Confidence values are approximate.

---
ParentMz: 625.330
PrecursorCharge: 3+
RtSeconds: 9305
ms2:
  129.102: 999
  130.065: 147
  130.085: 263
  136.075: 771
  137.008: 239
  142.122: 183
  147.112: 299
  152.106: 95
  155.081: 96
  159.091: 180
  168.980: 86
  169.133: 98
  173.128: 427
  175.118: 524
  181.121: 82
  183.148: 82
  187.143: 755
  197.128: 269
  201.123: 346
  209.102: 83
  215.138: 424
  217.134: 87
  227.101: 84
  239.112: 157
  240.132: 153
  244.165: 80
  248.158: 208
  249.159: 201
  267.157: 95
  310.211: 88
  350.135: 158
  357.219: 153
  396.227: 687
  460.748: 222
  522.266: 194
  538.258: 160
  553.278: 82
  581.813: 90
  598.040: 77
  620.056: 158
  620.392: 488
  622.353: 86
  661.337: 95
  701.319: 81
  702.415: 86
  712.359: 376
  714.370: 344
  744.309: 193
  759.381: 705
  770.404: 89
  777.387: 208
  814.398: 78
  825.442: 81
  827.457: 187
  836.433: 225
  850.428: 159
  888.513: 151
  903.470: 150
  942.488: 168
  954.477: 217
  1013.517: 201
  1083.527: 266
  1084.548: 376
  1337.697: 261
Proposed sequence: SLRPEEIEELREAFR
Match probability: 99%
Calculated monoisotopic mass: 1872.9694 Da
Intensity explained: 32%
Cleavages seen: 8 of 14
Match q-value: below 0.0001
Measured neutral mass: 1872.968 Da
Residues the ladder does not order: S1-L2, P4-E6, L10-R11, E12-F14
Annotated peaks: 173.128 a2, 175.118 y1, 201.123 b2, 357.219 b3, 396.227 y6++, 460.748 y7++, 522.266 y4, 581.813 y9++, 661.337 y5-NH3, 712.359 b6, 759.381 y12++, 825.442 b7, 850.428 b14++, 903.470 y7-NH3, 954.477 b8, 1083.527 b9

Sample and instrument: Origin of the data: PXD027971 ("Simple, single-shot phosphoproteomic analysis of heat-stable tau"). The study's record names Macaca mulatta and Rattus norvegicus. Conditions of this sample: material: dorsolateral prefrontal cortex; time: 28.6 years of age; age group: aged; extract: heat-stable fraction, total lysate (unenriched). The digesting enzyme was trypsin. Spectrometer: Q Exactive.